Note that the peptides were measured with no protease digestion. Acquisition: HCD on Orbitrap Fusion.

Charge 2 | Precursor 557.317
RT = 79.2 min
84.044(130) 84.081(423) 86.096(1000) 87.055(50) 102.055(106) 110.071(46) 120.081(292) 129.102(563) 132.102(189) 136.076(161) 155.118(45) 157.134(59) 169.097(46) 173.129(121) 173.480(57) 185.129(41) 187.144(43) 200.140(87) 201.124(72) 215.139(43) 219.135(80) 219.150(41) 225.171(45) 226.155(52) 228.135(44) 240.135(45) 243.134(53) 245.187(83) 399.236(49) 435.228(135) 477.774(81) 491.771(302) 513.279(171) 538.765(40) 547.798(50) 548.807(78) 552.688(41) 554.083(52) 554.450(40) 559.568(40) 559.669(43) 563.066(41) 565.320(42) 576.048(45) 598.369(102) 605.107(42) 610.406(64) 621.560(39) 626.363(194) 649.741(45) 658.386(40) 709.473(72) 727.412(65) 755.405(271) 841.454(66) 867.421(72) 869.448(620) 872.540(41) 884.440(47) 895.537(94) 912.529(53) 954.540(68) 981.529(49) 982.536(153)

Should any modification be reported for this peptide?
Nope.

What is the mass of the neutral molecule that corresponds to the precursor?
The m/z less the proton mass (1.00728), all multiplied by 2, is 1112.619 Da.

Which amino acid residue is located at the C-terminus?
Leucine or isoleucine, L/I.

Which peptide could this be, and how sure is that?
RLENLENLL (0.99)

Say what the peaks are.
[(132.102, "y1 +L"), (245.187, "y2 +L"), (399.236, "b3 +RLE"), (513.279, "b4 +N"), (626.363, "b5 +L"), (755.405, "b6 +E"), (869.448, "b7 +N"), (435.228, "b7^2"), (982.536, "b8 +L"), (491.771, "b8^2"), (598.369, "a5"), (727.412, "a6"), (841.454, "a7"), (954.540, "a8"), (548.807, "prec-17^2"), (200.140, "int NL-28"), (215.139, "int LE-28"), (228.135, "int NL"), (243.134, "int LE"), (84.044, "immonium E-18"), (86.096, "immonium L/I"), (87.055, "immonium N"), (102.055, "immonium E")]

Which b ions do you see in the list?
b3, b4, b5, b6, b7 and b8.

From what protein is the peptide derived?
Zinc finger protein 398 (ZNF398, Q8TD17), residues 112 to 120; the same sequence is also encoded elsewhere (other genes: 1).

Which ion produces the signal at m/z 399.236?
That's b3 at m/z 399.236, in other words the first 3 residues (RLE), charge 1+.